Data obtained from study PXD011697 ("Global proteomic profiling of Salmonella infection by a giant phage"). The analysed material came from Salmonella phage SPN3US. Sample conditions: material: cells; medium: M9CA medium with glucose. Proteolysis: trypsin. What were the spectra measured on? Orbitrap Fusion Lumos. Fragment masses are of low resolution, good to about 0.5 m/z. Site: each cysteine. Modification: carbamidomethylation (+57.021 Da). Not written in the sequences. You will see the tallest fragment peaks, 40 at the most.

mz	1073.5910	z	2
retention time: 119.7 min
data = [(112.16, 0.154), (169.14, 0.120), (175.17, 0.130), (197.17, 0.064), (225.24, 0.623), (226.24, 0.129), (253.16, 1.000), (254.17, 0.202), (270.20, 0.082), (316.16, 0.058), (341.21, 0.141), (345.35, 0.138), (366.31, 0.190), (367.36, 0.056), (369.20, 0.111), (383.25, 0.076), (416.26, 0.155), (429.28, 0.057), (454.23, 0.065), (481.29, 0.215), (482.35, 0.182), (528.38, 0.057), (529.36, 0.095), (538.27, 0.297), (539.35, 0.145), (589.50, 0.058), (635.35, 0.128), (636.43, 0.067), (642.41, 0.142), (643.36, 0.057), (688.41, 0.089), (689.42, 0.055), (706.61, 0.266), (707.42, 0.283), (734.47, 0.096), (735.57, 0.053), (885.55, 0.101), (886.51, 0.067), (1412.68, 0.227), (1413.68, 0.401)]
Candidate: [Delta:H(2)C(2)]-ILIDGPVPSDEVQDLLAGIR, probability 90%
Mass error: -0.3 ppm
Matched intensity: 61%
Protein: Uncharacterized protein (SPN3US_0109, G5DEK2)
Precursor neutral mass: 2145.167 Da
Order not fixed by the main ion series: I1-L2, P8-V12, Q13-D14, G18-I19
Assigned peaks: 112.16 [a1], 175.17 [y1], 225.24 [a2], 253.16 [b2], 270.20 [y2-18], 345.35 [y3], 366.31 [b3], 367.36 [b3 13C], 416.26 [y4], 481.29 [b4], 529.36 [y5], 538.27 [b5], 635.35 [b6], 636.43 [b6 13C], 642.41 [y6], 643.36 [y6 13C], 734.47 [b7], 735.57 [b7 13C], 885.55 [y8], 886.51 [y8 13C], 1412.68 [y13]